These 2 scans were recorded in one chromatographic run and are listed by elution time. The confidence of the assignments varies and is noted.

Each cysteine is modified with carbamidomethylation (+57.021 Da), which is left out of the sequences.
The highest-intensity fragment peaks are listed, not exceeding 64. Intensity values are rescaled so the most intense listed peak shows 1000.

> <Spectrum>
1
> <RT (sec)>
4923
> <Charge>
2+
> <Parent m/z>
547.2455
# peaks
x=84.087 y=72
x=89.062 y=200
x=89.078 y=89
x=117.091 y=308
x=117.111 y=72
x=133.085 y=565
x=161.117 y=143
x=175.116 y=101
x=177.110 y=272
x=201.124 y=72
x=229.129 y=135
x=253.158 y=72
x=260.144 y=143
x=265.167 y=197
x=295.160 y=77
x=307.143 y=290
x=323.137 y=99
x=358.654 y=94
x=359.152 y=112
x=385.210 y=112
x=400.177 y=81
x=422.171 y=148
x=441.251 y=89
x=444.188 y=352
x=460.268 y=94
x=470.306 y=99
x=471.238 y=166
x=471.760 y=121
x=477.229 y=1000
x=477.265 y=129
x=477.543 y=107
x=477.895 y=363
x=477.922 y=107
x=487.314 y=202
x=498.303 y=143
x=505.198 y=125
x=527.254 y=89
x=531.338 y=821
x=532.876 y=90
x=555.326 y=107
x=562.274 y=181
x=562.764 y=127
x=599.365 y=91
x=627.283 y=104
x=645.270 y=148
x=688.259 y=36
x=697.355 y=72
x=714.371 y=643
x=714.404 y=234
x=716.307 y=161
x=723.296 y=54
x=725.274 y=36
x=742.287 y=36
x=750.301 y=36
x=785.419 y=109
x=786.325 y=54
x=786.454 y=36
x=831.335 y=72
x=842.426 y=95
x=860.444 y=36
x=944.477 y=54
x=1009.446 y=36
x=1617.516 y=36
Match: no reliable match

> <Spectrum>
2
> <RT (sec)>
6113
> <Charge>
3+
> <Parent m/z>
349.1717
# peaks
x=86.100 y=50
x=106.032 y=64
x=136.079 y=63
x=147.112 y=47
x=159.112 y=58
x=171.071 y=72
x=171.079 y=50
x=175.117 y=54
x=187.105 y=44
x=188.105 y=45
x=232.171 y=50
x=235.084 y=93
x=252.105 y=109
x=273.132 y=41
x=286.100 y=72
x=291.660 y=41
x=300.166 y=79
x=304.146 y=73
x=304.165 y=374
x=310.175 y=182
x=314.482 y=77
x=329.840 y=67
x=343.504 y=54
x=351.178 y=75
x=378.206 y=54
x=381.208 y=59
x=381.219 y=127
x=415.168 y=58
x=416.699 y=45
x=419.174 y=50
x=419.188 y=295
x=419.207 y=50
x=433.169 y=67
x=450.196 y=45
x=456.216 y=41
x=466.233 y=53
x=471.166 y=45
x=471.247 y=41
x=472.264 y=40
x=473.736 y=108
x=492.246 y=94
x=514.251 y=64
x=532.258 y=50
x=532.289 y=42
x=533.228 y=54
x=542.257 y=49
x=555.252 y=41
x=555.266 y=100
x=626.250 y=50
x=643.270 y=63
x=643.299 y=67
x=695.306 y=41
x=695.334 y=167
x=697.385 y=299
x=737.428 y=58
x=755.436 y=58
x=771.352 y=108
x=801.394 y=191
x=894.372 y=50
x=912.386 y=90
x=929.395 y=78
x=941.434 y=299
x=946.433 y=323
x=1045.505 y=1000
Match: VNHYIDER
Assignment confidence: 0.90
Fragment annotation: 136.08 -> imm Y | 175.12 -> y1 | 304.17 -> y2 | 343.50 -> parent-NH3^3+ | 351.18 -> b3 | 415.17 -> internal NHY | 416.70 -> y6^2+ | 419.19 -> y3 | 695.33 -> y5 | 929.40 -> y7-NH3 | 946.43 -> y7 | 1045.51 -> parent

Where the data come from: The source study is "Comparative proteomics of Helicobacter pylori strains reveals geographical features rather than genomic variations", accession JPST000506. Conditions of this sample: organism: Helicobacter pylori. Peptides were generated by digestion with trypsin.